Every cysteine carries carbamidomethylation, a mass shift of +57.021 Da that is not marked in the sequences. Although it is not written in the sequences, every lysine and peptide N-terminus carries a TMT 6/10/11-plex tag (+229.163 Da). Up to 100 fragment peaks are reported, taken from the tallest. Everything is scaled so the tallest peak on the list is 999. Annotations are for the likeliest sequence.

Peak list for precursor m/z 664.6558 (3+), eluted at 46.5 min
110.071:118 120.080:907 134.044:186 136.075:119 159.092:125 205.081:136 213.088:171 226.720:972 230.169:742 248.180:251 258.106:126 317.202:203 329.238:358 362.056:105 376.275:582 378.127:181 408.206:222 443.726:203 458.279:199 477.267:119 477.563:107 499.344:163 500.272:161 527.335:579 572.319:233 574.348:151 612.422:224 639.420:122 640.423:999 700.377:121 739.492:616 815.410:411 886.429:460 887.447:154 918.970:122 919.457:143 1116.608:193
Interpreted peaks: 230.169 = intact tag | 886.429 = b6 | 815.410 = b5 | 329.238 = b1 | 572.319 = b3 | 458.279 = b2 | 134.044 = y1 | 887.447 = b6 13C | 205.081 = y2 | 700.377 = b4
Assignment: VENQDAIDAAMVGMLAD 99%
Chemical formula: C80[13C]4H139N20[15N]O30S2
Theoretical neutral mass: 1990.9543 Da
Precursor mass error: -4.4 ppm
Share of listed intensity explained: 27%
Cleavages seen: 8 of 16
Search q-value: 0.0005
Cleavage: one end was not made by the enzyme

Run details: Sampled organism(s): Arabidopsis thaliana. Whole 9-day-old seedlings treated 12 h with 5 µg/mL tunicamycin or untreated; urea lysis, TCA precipitation, trypsin digestion, TMT labelling, high-pH reverse-phase fractionation, nanoLC-MS/MS on Q Exactive Plus. Recorded for this sample: material: whole seedlings. Digestion: trypsin. Spectra were acquired by HCD fragmentation.